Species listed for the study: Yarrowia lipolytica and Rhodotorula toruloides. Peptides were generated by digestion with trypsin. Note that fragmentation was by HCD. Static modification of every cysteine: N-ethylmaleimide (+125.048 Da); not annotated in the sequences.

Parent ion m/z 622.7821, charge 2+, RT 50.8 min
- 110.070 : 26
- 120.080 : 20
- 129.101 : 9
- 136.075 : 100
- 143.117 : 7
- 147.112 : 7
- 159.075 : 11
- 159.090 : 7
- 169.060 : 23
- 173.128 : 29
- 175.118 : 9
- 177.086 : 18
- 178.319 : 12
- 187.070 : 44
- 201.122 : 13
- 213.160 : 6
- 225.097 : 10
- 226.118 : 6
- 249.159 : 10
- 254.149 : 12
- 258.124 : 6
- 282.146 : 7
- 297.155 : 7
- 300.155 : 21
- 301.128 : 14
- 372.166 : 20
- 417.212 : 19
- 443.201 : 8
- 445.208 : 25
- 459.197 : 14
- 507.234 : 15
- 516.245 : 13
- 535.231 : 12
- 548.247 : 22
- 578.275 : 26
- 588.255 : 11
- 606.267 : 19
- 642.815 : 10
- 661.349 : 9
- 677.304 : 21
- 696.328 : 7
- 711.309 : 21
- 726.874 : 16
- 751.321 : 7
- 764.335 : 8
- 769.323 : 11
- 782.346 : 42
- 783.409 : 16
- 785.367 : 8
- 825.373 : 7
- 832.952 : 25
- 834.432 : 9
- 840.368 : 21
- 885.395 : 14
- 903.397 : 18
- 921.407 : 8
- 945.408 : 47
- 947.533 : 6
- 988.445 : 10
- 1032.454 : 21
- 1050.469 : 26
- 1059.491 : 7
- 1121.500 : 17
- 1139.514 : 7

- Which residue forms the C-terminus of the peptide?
  It is serine (S).

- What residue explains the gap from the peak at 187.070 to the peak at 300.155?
  The match is leucine or isoleucine (L/I): gap 113.085, residue mass 113.084.

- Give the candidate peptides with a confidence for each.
  EGLYAYHSFAS
Match probability: 0.99

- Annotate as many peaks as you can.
  177.086 y2
548.247 y5
711.309 y6
782.346 y7
945.408 y8
187.070 b2
300.155 b3
921.407 b8
1139.514 b10
764.335 y7-H2O
169.060 b2-H2O
282.146 b3-H2O
445.208 b4-H2O
516.245 b5-H2O
903.397 b8-H2O
1050.469 b9-H2O
1121.500 b10-H2O
159.075 a2
225.097 internal HS
301.128 internal YH
372.166 internal AYH
443.201 internal HSFA
459.197 internal AYHS
535.231 internal YAYH
110.070 imm H
120.080 imm F
136.075 imm Y

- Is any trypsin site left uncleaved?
  Missed cleavages: none.

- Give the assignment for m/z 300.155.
  m/z 300.155 = b3; the first 3 residues (EGL), charge 1+.